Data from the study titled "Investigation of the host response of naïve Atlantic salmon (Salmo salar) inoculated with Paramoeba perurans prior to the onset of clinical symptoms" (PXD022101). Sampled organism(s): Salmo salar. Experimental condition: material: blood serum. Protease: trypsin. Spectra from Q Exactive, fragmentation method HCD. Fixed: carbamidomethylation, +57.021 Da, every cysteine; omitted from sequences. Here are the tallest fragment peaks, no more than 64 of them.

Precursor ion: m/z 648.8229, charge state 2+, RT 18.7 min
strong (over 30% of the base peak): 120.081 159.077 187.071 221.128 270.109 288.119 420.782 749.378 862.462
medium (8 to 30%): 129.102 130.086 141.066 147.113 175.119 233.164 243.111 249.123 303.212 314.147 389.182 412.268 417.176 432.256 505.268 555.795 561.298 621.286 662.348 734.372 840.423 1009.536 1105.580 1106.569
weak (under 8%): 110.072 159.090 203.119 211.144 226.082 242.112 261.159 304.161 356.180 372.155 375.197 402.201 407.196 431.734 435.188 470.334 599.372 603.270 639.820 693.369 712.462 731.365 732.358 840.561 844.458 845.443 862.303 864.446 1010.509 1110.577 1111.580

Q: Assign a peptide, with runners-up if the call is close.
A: GETFLSTEERK, probability 0.99

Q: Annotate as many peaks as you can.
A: imm. F = 120.081; y1-H2O = 129.102; y1-NH3 = 130.086; y1 = 147.113; a2 = 159.077; b2 = 187.071; int. TF-CO = 221.128; int. FL-CO = 233.164; int. TF = 249.123; int. FL = 261.159; b3-H2O = 270.109; b3 = 288.119; y2 = 303.212; y6(2+) = 375.197; b4-H2O = 417.176; y7(2+) = 431.734; y3 = 432.256; b4 = 435.188; y8(2+) = 505.268; y9(2+) = 555.795; y4 = 561.298; prec-H2O(2+) = 639.820; y5 = 662.348; y6-H2O = 731.365; y6-NH3 = 732.358; y6 = 749.378; y7-H2O = 844.458; y7-NH3 = 845.443; y7 = 862.462; y8 = 1009.536; y9 = 1110.577; y9 isotope = 1111.580

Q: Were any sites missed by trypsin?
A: n = 1; after R10.

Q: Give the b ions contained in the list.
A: b2, b3 and b4.